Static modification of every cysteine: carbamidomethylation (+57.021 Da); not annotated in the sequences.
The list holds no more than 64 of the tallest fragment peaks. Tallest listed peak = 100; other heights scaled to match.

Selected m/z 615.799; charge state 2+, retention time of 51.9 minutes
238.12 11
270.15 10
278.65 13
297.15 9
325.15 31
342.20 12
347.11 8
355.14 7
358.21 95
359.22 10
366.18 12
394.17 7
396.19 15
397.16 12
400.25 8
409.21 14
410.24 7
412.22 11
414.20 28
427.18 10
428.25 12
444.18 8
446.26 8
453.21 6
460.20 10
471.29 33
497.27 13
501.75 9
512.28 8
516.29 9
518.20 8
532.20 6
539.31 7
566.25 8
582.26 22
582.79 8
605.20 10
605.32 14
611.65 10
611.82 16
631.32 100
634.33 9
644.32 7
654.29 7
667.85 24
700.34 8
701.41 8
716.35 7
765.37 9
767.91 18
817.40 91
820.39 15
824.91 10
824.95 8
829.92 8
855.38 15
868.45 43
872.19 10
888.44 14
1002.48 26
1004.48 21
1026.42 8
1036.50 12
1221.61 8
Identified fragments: y4 at 358.21, y5 at 471.29, y6 at 631.32, y7 at 817.40, y7++ at 409.21, y8 at 888.44, y9 at 1002.48, y9++ at 501.75, b4 at 414.20, b3-H2O at 325.15, b4-H2O at 396.19, b5-H2O at 582.26, b7-H2O at 855.38, internal WCL at 460.20, internal NAWC at 532.20
Interpretation: EVNAWCLPGGK (confidence 99%)
Modified residues: only the fixed ones | Molecular formula: C54H83N15O16S | Calculated monoisotopic mass: 1229.5863 Da | Matched intensity: 49% | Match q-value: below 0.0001 | Protein: Peptidase family M48 (SAMN05444388_115108, A0A1M5V2M0) | Residues: 101-111 | Precursor neutral mass: 1229.583 Da | Stretches of unproven order: E1-V2, P8-K11

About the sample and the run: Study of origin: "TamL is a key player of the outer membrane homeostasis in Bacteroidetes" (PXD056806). Sample organism: Flavobacterium johnsoniae. Conditions of this sample: medium: CYE medium. Enzyme: trypsin. Source instrument: timsTOF Pro.